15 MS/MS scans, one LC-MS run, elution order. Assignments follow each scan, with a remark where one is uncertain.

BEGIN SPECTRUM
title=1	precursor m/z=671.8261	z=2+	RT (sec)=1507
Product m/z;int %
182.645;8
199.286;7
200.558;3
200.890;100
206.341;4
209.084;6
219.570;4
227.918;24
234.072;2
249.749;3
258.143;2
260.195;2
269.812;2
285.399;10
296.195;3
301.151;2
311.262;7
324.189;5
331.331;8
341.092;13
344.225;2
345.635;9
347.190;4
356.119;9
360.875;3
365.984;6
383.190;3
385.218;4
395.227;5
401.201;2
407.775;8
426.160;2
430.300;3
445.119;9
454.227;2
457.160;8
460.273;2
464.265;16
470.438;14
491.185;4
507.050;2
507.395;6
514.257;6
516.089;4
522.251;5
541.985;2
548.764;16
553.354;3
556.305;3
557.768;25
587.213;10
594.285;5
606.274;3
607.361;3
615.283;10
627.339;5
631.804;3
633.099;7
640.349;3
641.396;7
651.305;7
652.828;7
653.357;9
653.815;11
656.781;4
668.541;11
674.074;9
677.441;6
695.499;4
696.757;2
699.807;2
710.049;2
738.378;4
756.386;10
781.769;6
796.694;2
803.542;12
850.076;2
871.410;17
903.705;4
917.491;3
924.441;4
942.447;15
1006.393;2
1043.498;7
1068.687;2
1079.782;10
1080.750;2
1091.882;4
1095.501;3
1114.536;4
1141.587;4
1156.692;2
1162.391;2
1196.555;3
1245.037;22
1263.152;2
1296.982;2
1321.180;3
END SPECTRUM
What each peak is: y3 +HTK (385.218) | y4 +E (514.257) | y5 +L (627.339) | y6 +E (756.386) | y7 +N(deam) (871.410) | y8 +A (942.447) | y9 +T (1043.498) | y9++ (522.251) | y10 +A (1114.536) | y10++ (557.768) | y11++ +D (615.283) | b4 (401.201) | b10 (1095.501) | y6-H2O (738.378) | y8-H2O (924.441) | y10-H2O++ (548.764) | y11-H2O++ (606.274) | b4-H2O (383.190) | b5-H2O (454.227)
Leading candidate: IDATAN(deam)ELEHTK [99%]
PTMs: deamidation on N6
Calculated mass: 1341.6412 Da
Cleavages seen: 10 of 11

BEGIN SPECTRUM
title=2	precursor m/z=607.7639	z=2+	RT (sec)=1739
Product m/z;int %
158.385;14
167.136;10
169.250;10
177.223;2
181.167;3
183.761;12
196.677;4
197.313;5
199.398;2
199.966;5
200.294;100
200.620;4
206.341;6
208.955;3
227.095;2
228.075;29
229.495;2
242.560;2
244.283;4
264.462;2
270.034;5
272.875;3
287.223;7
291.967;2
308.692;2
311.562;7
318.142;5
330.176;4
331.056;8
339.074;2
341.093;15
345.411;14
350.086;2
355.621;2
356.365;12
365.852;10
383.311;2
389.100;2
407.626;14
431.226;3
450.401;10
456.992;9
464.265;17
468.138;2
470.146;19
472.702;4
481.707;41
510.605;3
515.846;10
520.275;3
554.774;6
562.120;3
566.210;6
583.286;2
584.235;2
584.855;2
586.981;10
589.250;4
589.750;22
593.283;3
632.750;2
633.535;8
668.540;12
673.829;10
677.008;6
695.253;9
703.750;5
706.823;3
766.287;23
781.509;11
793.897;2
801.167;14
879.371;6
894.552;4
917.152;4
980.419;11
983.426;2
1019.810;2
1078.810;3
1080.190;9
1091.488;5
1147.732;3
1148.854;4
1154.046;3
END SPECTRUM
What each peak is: y4 (566.210) | y5 +E (695.253) | y6 +A (766.287) | y7 +L (879.371) | y8 +T (980.419) | b5 (520.275) | y8-H2O++ (481.707) | b3-H2O (318.142) | b4-H2O (431.226)
Leading candidate: FSTLAEC[+58.0055]EQ[+0.9840]K [70%]

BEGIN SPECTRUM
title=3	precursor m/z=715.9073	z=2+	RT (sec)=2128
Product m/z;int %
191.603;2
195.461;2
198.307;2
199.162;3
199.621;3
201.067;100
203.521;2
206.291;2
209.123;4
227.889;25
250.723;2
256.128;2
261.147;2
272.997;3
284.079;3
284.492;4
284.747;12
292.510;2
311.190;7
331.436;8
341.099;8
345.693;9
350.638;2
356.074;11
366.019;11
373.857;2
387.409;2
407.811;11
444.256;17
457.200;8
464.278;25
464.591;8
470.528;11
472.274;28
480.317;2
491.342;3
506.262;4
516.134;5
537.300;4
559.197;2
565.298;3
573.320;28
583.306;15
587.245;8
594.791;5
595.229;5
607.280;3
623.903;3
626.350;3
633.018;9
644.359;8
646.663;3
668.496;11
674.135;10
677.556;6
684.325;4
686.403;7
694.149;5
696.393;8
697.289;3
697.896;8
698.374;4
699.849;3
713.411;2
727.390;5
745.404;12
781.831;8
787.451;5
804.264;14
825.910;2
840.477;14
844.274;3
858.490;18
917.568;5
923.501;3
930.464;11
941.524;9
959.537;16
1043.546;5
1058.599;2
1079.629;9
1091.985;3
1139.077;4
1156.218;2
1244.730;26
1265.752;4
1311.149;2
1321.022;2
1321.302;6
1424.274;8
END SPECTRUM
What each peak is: y4 (472.274) | y6 +AT (644.359) | y7 +T (745.404) | y10 +SLI (1058.599) | b6 (573.320) | b7 +I (686.403) | b8 +T (787.451) | b9 +A (858.490) | b10 +T (959.537) | y6-H2O (626.350) | y7-H2O (727.390) | b9-H2O (840.477) | b10-H2O (941.524)
Leading candidate: AVTTSLITATPDLK [75%]

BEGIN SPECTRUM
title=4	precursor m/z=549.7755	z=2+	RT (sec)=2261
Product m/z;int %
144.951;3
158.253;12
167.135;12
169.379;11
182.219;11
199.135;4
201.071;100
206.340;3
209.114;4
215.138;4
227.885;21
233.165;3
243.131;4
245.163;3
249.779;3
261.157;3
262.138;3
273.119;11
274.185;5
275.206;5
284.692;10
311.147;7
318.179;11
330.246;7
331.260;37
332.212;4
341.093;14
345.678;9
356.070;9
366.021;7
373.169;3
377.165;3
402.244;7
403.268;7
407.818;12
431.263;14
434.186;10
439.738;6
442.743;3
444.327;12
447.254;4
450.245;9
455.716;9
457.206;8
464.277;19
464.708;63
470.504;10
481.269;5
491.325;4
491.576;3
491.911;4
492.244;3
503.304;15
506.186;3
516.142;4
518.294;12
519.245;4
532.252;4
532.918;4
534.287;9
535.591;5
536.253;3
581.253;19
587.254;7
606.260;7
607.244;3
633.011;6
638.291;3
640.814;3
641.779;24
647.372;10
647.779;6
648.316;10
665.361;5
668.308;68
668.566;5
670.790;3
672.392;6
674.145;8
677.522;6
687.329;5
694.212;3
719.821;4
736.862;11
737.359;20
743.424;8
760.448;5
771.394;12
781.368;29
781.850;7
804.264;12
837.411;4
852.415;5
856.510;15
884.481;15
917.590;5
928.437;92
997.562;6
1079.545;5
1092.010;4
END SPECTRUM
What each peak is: y2 +DK (262.138) | y3 +D (377.165) | y4 +G (434.186) | y5 +F (581.253) | y7 +LS (781.368) | y8 +F (928.437) | b3 +AVF (318.179) | b4 +L (431.263) | b5 +S (518.294) | b6 +F (665.361) | b8 +GD (837.411) | y8-H2O++ (455.716) | a4 (403.268)
Leading candidate: AVFLSFGDDK [99%]
PTMs: none
Calculated mass: 1097.5393 Da
Cleavages seen: 7 of 9

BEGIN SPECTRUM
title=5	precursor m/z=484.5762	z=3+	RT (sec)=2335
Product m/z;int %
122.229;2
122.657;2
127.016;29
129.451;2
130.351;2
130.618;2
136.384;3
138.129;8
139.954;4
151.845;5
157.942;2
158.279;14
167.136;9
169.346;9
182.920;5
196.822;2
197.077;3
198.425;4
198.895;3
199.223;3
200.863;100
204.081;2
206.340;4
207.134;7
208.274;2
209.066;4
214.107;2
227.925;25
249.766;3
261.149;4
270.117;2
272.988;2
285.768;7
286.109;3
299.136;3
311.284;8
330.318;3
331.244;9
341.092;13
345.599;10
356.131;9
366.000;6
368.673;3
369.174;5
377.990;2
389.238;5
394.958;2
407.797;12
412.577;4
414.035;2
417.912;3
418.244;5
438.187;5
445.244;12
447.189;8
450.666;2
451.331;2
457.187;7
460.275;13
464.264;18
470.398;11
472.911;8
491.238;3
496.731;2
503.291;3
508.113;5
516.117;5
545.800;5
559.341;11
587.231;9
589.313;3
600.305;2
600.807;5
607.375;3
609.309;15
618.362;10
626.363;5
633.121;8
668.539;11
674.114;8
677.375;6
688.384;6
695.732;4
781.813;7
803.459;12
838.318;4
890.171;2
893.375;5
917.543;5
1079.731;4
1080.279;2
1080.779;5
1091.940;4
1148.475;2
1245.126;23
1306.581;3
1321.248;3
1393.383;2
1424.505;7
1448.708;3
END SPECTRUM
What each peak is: y3 +LQ(deam)K (389.238) | y4 +A (460.275) | y5 +V (559.341) | y6 +Q(deam) (688.384) | y11++ (609.309) | b8 (893.375) | b8++ (447.189) | y11-H2O++ (600.305) | b8-H2O++ (438.187)
Leading candidate: SFAHSSFQ(deam)VALQ(deam)K [50%]

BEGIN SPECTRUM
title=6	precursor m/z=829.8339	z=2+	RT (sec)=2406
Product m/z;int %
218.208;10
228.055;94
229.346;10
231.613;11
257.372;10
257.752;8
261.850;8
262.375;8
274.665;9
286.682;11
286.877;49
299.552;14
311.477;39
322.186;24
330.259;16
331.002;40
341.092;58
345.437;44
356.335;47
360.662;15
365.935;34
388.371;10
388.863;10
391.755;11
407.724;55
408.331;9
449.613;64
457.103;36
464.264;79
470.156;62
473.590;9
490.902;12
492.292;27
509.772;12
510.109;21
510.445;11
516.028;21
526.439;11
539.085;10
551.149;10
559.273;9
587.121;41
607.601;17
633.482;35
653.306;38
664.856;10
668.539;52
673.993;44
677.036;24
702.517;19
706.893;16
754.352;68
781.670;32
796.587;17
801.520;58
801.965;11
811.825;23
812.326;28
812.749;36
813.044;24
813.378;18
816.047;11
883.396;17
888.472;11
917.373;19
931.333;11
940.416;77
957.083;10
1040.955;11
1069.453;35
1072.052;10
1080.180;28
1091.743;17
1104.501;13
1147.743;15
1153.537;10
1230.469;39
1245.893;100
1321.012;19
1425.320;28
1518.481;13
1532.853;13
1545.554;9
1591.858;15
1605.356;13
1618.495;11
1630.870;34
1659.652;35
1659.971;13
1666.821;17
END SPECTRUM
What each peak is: y2 +FR (322.186) | y4 +GL (492.292) | y5 +C[+58.0055] (653.306) | y6 +T (754.352) | y7 +E (883.396) | y8 +G (940.416) | y9 +E (1069.453) | y10 +C[+58.0055] (1230.469)
Leading candidate: Q[+0.9840]GLQ[+0.9840]C[+58.0055]EGETC[+58.0055]GLFR [75%] or Q[+0.9840]GLQC[+58.0055]EGETC[+58.0055]GLFR isolated at M+1 [10%]
Deamidation and a 13C precursor both add about 1 Da.
From protein: lysozyme (101738343, A0A8R1WJN3)
Species: Bombyx mori

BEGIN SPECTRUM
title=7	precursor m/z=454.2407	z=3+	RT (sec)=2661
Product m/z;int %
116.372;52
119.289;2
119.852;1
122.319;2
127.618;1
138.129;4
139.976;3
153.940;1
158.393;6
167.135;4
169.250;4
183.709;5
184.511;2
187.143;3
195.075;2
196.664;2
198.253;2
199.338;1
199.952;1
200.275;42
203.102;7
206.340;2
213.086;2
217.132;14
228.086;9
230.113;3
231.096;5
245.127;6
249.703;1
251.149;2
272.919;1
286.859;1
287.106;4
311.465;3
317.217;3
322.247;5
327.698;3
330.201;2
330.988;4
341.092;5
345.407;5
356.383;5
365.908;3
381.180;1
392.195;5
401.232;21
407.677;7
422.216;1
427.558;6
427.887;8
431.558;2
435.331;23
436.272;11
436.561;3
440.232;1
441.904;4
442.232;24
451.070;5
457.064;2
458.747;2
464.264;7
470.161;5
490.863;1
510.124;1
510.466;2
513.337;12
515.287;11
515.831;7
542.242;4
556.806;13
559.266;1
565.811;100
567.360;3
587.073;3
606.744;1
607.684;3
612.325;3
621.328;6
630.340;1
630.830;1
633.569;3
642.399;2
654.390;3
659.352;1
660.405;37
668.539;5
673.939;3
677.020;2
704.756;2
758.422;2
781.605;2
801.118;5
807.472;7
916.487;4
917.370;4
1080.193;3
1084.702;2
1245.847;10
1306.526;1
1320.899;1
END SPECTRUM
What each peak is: y3 +IGK (317.217) | y5 +LH (567.360) | y6 +S (654.390) | y6++ (327.698) | y7++ +F (401.232) | y8 +D (916.487) | y8++ (458.747) | y9++ +L (515.287) | y10++ +T (565.811) | b2 +TQ(deam) (231.096) | y10-H2O++ (556.806) | y11-H2O++ (621.328) | b2-H2O (213.086) | b5-H2O (542.242) | a2 (203.102)
Leading candidate: TQ(deam)TLDFSLHIGK [98%]
PTMs: deamidation on Q2
Calculated mass: 1359.7034 Da
Cleavages seen: 7 of 11

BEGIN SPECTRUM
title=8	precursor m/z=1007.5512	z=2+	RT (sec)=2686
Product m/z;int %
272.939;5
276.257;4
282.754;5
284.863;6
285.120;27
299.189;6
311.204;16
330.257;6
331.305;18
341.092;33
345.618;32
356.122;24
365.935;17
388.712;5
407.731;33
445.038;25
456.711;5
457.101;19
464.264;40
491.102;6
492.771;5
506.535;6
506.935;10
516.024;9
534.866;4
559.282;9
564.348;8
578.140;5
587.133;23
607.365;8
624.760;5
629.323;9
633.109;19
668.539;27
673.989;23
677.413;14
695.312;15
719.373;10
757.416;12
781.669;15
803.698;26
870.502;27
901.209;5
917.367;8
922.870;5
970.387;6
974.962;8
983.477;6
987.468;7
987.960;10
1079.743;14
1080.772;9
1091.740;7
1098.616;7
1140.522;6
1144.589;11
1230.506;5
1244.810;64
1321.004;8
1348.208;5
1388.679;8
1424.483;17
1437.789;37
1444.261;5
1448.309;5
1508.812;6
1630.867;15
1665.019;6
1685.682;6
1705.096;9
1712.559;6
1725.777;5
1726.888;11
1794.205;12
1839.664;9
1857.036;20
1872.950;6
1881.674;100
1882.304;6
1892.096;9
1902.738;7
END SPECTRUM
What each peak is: y5 (629.323) | y6 +K (757.416) | y7 +I (870.502) | y9 +LD (1098.616) | y12 +PEI (1437.789) | y13 +A (1508.812) | b11 (1144.589) | b16 (1726.888) | b6-H2O (559.282)
Leading candidate: SGTIFAPEILDIKPEDLR [85%]
PTMs: none
Calculated mass: 2013.0783 Da
Cleavages seen: 7 of 17

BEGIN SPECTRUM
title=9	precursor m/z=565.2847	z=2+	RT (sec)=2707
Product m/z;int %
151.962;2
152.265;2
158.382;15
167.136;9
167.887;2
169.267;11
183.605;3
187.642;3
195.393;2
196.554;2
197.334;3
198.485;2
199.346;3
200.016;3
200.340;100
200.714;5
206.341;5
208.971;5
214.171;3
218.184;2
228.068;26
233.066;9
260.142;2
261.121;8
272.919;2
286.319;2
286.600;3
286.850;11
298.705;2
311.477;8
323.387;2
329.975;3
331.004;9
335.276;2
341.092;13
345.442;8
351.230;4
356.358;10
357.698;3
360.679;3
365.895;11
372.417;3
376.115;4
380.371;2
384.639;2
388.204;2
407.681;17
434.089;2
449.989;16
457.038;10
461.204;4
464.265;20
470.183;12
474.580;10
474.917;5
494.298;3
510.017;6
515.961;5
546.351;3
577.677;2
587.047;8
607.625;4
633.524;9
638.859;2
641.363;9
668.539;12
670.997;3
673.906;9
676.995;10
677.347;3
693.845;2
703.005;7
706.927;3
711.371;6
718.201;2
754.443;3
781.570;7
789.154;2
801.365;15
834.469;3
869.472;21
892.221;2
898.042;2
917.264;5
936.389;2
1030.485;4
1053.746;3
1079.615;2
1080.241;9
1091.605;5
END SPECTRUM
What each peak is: y4 (494.298) | y5 +F (641.363) | y6 +I (754.443) | y7 +N[+0.9840] (869.472) | y8 +C[+58.0055] (1030.485) | b3 +VC[+58.0055]N[+0.9840] (376.115)
Leading candidate: VC[+58.0055]N[+0.9840]IFTVFK [55%]

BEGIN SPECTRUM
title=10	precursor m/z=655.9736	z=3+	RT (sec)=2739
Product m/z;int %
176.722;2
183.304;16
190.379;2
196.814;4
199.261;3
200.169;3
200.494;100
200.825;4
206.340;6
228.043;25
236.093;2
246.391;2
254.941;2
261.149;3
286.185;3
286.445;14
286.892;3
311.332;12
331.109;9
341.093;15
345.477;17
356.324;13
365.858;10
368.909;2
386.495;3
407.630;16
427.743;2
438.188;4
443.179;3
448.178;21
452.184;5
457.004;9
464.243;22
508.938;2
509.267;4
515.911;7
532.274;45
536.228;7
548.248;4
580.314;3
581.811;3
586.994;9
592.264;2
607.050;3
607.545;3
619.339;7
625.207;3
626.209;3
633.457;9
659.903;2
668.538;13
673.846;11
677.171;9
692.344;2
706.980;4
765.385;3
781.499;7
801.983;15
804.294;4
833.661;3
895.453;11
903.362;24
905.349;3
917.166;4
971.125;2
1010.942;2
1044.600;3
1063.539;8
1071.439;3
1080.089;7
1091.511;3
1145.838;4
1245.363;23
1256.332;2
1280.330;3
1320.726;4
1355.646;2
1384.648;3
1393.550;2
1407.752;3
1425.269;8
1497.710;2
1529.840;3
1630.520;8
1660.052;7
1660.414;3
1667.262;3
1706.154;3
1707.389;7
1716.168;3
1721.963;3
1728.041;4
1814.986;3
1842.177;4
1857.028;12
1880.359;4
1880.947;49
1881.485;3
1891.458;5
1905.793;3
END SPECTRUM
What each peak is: none
Leading candidate: no peptide assigned

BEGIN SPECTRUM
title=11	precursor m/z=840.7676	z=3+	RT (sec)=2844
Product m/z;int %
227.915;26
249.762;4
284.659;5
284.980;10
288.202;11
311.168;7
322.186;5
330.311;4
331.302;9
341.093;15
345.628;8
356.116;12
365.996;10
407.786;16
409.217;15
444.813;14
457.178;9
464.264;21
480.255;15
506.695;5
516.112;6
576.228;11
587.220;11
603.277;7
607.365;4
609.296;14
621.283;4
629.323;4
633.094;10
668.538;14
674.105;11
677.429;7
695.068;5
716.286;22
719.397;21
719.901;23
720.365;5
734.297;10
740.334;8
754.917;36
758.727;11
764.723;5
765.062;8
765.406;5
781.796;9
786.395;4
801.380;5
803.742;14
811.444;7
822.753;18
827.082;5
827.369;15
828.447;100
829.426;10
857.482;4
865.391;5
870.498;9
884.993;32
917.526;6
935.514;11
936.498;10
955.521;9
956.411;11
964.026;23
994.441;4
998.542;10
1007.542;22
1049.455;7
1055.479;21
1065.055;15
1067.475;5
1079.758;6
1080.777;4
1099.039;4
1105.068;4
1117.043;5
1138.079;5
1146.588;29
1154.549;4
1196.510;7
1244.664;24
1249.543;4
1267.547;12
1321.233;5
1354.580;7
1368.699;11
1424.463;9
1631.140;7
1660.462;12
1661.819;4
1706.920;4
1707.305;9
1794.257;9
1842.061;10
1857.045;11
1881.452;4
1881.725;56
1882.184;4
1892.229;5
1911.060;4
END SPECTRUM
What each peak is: y2 +LR (288.202) | y5 +PED (629.323) | y7 +IK (870.498) | y12++ (719.397) | y13++ +A (754.917) | y14++ +F (828.447) | y15++ +I (884.993) | y16++ +T (935.514) | y17++ +G (964.026) | y18++ +S (1007.542) | y19++ +D (1065.055) | y20++ +Y (1146.588) | y20+++ (764.723) | b8 (865.391) | b20++ (1117.043) | y17-NH3++ (955.521) | y18-H2O++ (998.542) | y20-NH3++ (1138.079) | b5-H2O (576.228) | b7-H2O (734.297) | b9-H2O (994.441) | y12++ isotope (719.901) | y20+++ isotope (765.062)
Leading candidate: Q(deam)VYDSGTIFAPEILDIKPEDLR [98%]
PTMs: deamidation on Q1
Calculated mass: 2519.2795 Da
Cleavages seen: 12 of 21

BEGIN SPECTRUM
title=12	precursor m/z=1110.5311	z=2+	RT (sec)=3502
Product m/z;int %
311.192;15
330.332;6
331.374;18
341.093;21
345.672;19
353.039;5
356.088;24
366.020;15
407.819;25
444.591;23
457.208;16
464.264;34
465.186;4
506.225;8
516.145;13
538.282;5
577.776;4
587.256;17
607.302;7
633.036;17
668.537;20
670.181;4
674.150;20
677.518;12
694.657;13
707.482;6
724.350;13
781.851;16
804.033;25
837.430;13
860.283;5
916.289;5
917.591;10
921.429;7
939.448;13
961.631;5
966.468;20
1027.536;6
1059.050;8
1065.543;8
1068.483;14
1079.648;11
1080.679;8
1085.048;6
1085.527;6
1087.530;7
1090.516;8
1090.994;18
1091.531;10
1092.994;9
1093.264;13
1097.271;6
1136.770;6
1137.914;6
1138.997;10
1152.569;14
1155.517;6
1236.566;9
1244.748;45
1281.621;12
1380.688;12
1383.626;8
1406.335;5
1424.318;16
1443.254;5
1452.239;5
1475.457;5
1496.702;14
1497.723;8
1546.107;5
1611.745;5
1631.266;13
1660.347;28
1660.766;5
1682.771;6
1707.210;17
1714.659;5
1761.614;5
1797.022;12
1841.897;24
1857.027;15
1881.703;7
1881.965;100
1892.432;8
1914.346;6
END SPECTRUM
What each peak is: y4 (538.282) | y6 +N(deam)A (724.350) | y7 +I (837.430) | y8 +Q(deam) (966.468) | y9 +V (1065.543) | y10 +S (1152.569) | y11 +E (1281.621) | y12 +V (1380.688) | b8 (939.448) | b9 +E (1068.483) | b10 +S (1155.517) | b12 +VQ(deam) (1383.626) | b13 +I (1496.702) | b14 +N(deam) (1611.745) | b15 +A (1682.771) | b8-H2O (921.429) | b11-H2O (1236.566)
Leading candidate: DFAEYTLVESVQ(deam)IN(deam)ADLYK [99%]
PTMs: deamidation on Q12 and deamidation on N14
Calculated mass: 2219.0522 Da
Cleavages seen: 9 of 18

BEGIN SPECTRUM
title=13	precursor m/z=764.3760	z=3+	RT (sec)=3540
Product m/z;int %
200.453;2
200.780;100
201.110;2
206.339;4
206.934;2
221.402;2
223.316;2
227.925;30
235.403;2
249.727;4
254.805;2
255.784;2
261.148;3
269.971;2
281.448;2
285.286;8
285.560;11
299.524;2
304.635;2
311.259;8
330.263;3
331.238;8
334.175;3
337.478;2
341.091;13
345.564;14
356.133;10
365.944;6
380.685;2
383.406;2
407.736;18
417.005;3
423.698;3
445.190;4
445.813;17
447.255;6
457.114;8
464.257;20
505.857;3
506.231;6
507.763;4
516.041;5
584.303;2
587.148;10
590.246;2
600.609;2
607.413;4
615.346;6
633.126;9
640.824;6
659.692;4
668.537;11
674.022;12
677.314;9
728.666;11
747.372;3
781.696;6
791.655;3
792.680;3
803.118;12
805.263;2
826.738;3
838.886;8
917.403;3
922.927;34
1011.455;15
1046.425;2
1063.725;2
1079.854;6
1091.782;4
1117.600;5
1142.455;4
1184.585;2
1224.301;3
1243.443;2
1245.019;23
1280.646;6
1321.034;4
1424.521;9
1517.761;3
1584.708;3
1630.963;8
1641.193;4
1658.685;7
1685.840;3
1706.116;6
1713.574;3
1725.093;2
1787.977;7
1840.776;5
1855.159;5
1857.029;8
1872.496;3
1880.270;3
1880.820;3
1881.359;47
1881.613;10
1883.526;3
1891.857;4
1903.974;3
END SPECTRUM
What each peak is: y8 (1011.455) | y8++ (506.231) | y13++ (838.886) | y15++ +PA (922.927) | b3 +GLY (334.175) | b4 +L (447.255) | b6 +PA (615.346) | b10 (1117.600) | b11 +Y (1280.646)
Leading candidate: GLYLPAPYEIYPYFFVDSH [25%]

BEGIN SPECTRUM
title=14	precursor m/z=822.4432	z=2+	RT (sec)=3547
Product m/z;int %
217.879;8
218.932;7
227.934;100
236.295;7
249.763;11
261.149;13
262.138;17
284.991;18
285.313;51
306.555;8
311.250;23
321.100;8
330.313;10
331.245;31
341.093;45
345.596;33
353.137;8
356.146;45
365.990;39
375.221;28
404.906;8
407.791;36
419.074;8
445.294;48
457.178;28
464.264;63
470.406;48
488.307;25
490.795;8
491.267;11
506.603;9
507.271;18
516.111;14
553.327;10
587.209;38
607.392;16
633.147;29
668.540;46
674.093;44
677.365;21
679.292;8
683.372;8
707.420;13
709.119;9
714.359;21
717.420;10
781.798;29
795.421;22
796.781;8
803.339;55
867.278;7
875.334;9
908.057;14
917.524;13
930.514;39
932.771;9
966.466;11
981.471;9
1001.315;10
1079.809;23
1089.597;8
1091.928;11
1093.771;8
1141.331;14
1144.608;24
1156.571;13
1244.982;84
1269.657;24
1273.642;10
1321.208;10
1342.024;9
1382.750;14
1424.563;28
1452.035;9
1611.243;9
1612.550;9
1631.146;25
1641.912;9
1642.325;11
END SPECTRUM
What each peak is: y2 +DK (262.138) | y3 +I (375.221) | y4 +I (488.307) | y8 (930.514) | y10 +N(deam)V (1144.608) | y11 +Q(deam) (1273.642) | b7 (714.359) | b11 (1156.571) | b12 +I (1269.657) | b13 +I (1382.750) | b8-H2O (795.421)
Leading candidate: GSIIQ(deam)N(deam)VVDDLIIDK [45%]

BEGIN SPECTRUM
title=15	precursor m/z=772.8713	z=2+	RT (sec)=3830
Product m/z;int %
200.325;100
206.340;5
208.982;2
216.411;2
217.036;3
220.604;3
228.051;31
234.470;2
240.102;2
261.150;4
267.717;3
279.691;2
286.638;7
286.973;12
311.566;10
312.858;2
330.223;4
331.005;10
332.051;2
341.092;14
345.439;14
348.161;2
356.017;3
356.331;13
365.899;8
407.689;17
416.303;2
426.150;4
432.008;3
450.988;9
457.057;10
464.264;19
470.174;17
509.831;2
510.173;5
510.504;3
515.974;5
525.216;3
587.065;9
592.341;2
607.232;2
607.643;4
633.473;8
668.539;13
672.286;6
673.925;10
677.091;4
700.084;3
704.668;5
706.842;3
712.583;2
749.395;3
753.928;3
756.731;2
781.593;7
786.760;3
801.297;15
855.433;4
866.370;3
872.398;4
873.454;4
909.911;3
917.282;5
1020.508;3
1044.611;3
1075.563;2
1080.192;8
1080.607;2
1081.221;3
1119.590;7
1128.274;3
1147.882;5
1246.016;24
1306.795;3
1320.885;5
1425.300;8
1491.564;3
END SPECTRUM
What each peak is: y3 +DEY (426.150) | y4 +V (525.216) | y5 +F (672.286) | y7 +VT (872.398) | b8 (873.454) | b10 +FV (1119.590)
Leading candidate: ITTDELVTFVDEY [70%]

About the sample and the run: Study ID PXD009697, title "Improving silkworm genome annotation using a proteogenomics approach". The sample material stems from Bombyx mori. Digestion was done with trypsin. Acquisition was done on LTQ Orbitrap.